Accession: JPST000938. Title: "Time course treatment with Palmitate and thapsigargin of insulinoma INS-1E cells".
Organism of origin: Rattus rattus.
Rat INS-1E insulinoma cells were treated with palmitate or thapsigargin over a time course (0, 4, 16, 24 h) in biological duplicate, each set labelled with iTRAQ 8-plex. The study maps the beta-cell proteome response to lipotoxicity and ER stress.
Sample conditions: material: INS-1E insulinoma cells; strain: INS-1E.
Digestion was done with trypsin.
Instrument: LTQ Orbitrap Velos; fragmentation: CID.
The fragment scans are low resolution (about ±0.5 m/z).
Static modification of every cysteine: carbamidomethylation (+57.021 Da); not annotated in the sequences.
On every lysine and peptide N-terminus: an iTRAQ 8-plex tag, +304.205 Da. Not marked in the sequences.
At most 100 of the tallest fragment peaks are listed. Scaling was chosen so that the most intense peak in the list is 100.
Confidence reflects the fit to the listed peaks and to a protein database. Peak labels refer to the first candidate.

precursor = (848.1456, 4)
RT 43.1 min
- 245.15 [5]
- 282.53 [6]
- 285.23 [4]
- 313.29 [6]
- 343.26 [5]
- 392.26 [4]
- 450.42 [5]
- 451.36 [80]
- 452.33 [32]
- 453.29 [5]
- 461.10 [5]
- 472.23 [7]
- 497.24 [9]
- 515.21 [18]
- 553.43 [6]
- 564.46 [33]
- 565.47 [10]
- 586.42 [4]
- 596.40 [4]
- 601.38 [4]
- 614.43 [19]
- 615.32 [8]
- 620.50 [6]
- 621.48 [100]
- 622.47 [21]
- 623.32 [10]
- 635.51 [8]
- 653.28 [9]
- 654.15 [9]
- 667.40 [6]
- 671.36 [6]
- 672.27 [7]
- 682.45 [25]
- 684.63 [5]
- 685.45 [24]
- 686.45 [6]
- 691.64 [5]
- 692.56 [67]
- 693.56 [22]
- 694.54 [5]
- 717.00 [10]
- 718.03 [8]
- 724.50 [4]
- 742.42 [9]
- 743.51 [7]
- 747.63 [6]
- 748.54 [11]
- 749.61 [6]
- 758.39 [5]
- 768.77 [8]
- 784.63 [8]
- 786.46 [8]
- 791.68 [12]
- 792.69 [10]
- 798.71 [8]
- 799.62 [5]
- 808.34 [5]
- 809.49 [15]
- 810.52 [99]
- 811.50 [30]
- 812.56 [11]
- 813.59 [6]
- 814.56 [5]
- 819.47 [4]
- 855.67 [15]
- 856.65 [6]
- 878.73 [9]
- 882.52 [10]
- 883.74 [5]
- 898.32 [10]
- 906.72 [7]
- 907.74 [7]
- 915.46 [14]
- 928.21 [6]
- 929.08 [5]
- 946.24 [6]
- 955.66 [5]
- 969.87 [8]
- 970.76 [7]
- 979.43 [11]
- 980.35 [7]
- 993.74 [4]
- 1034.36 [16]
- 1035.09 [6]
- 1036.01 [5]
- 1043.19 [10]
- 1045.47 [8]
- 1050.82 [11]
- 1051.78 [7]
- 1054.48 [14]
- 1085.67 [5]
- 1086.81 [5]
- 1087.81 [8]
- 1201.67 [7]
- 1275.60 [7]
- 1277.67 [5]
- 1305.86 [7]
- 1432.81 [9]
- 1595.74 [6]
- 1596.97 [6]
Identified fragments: 451.36 is y1, 564.46 is y2, 621.48 is y3, 692.56 is y4, 791.68 is y5, 906.72 is y6, 993.74 is y7, 1050.82 is y8, 1305.86 is y11, 898.32 is y15 2+, 979.43 is y16 2+, 553.43 is b2, 682.45 is b3, 810.52 is b4, 1054.48 is b6, 1201.67 is b7, 1432.81 is b9, 717.00 is b9 2+, 1595.74 is b10, 1043.19 is b14 2+, 565.47 is y2 isotope, 622.47 is y3 isotope, 693.56 is y4 isotope, 811.50 is b4 isotope, 1051.78 is y8 isotope
Proposed peptides:
* M(+15.99)TEQLMM(+15.99)CAYCVTEPSAGSDVAGIK | 0.75
* M(+15.99)TEQLM(+15.99)MCAYCVTEPSAGSDVAGIK | 0.10
* anything else | 0.15
Positional isomers that this scan does not fully resolve.
Observed mass: 3388.553 Da